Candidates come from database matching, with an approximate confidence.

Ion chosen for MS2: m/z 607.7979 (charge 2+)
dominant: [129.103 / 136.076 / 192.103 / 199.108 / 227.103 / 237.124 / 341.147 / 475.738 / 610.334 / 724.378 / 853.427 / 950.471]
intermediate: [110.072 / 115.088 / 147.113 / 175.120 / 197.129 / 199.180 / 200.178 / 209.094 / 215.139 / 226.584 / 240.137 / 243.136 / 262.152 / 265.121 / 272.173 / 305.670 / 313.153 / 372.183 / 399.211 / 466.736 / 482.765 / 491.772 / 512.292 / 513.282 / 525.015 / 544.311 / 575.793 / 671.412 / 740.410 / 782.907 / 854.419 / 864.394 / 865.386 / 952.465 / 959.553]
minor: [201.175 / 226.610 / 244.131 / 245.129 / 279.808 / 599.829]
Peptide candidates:
1. YTPENPPSGPR | very high, 99%
Molecular formula: C53H79N15O18; Monoisotopic mass: 1213.5728 Da; Precursor mass error: +7.0 ppm; Precursor neutral mass: 1213.581 Da; Order not shown by the fragments: Y1-T2, P7-G9
Identified fragments: {"175.120": "y1", "272.173": "y2", "513.282": "y5", "610.334": "y6", "305.670": "y6 2+", "724.378": "y7", "853.427": "y8", "950.471": "y9", "475.738": "y9 2+", "265.121": "b2", "466.736": "y9-H2O 2+", "237.124": "a2", "199.108": "int. TP", "209.094": "int. PE-H2O", "227.103": "int. PE", "341.147": "int. PEN", "136.076": "imm(Y)"}

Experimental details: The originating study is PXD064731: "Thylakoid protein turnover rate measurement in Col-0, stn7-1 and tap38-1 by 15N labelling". This sample is of Arabidopsis thaliana origin. Sample conditions: strain: Col-0; genotype: wild type; treatment: 15N metabolic labelling. Cleavage enzyme: trypsin. Precursors were fragmented using HCD; instrument: Orbitrap Exploris 240.